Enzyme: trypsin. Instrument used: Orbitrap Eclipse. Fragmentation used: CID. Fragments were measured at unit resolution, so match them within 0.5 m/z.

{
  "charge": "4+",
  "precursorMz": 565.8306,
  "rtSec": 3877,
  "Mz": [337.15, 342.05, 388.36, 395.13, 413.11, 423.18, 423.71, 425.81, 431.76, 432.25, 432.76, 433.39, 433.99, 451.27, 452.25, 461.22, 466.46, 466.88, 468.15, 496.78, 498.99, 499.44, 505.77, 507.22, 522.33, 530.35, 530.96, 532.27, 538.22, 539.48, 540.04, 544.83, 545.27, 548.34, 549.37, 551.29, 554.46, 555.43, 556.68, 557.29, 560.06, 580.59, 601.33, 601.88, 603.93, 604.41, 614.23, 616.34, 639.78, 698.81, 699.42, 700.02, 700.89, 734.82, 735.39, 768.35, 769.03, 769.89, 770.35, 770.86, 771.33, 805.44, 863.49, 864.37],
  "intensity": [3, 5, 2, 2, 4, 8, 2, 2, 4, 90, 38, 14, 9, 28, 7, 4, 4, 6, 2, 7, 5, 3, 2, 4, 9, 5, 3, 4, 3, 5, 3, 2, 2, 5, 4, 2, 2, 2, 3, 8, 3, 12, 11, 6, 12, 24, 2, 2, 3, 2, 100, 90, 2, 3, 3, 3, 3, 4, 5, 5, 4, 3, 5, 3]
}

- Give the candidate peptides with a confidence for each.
  [TMTpro]-K[TMTpro]DTTFPVPDEAK[TMTpro] 0.99

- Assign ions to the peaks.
  432.25: y5++, 451.27: y1, 452.25: y1 13C, 522.33: y2, 601.33: b5++, 603.93: y8++, 699.42: b7++, 863.49: y5, 864.37: y5 13C

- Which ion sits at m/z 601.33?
  m/z 601.33 is due to b5++, that is, the first 5 residues (KDTTF), charge 2+.

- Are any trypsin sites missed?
  Yes, 1; the enzyme did not cut after K1.